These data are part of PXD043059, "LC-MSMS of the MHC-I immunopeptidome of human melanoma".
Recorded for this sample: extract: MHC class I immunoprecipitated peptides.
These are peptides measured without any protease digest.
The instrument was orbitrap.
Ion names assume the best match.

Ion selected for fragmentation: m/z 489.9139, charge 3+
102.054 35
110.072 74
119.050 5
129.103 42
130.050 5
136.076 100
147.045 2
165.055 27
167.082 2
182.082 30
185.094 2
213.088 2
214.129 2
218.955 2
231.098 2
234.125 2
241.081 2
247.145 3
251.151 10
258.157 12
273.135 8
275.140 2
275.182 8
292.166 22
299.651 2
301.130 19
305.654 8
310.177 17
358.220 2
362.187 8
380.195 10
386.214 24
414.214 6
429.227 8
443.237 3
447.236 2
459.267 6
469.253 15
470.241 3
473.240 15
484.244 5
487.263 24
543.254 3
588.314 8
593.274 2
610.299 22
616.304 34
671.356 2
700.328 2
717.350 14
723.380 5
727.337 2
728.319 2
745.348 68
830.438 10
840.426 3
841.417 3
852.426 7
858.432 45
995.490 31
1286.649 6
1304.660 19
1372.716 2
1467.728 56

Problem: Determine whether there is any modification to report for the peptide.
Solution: No.

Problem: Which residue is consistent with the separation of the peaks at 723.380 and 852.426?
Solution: Observed difference: 129.046. Matching residue: glutamate (E). Residue mass: 129.043.

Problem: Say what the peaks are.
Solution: 102.054 imm E; 110.072 imm H; 136.076 imm Y; 182.082 y1; 213.088 internal TE-H2O; 231.098 internal TE; 251.151 internal LH; 258.157 b2; 273.135 internal HY-CO; 292.166 y2-H2O; 299.651 b5-H2O++; 301.130 internal HY; 305.654 y4++; 310.177 y2; 358.220 a3; 380.195 internal ELH; 386.214 b3; 414.214 internal LHY; 429.227 internal HYK; 459.267 a4; 469.253 b4-H2O; 473.240 y3; 487.263 b4; 543.254 internal ELHY; 588.314 a5; 593.274 y4-NH3; 610.299 y4; 616.304 b5; 717.350 a6; 723.380 y5; 727.337 b6-H2O; 728.319 b6-NH3; 745.348 b6; 830.438 a7; 840.426 b7-H2O; 852.426 y6; 858.432 b7; 995.490 b8; 1286.649 b10; 1467.728 precursor

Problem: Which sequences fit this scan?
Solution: RTQTEELHYKY
Chance of being right: 99%

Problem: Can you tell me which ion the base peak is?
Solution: The annotation at m/z 136.076 is imm Y, which stands for the immonium ion of tyrosine.

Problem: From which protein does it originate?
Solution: Zinc finger protein 322 (ZNF322, Q6U7Q0), residues 343 to 353.

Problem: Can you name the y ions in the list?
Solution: y1, y2, y3, y4, y5 and y6.